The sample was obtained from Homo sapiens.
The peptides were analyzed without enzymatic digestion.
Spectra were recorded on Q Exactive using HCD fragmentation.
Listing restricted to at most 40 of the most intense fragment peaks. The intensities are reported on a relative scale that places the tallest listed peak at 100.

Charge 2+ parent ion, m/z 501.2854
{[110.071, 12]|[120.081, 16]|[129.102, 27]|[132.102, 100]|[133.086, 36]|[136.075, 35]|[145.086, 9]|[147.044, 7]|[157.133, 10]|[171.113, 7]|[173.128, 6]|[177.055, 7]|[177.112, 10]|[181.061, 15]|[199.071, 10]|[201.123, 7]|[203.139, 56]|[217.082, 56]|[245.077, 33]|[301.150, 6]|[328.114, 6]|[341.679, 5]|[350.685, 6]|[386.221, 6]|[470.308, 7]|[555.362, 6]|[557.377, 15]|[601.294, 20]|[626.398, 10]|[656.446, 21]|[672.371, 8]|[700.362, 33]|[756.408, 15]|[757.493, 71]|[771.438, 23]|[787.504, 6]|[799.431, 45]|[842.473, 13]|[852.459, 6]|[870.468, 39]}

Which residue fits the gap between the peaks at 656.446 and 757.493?
The separation is 101.047, consistent with threonine (T) at residue mass 101.048.

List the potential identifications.
DETVRVVAL, probability 0.99

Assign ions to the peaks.
132.102 -> y1, 203.139 -> y2, 557.377 -> y5, 656.446 -> y6, 757.493 -> y7, 245.077 -> b2, 601.294 -> b5, 301.150 -> b5(2+), 700.362 -> b6, 350.685 -> b6(2+), 799.431 -> b7, 870.468 -> b8, 328.114 -> b3-H2O, 341.679 -> b6-H2O(2+), 852.459 -> b8-H2O, 217.082 -> a2, 672.371 -> a6, 771.438 -> a7, 842.473 -> a8, 171.113 -> internal-VA, 173.128 -> internal-TV-CO, 201.123 -> internal-TV

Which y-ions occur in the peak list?
y1, y2, y5, y6 and y7.

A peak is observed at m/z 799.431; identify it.
m/z 799.431 = b7; the first 7 residues (DETVRVV), charge 1+.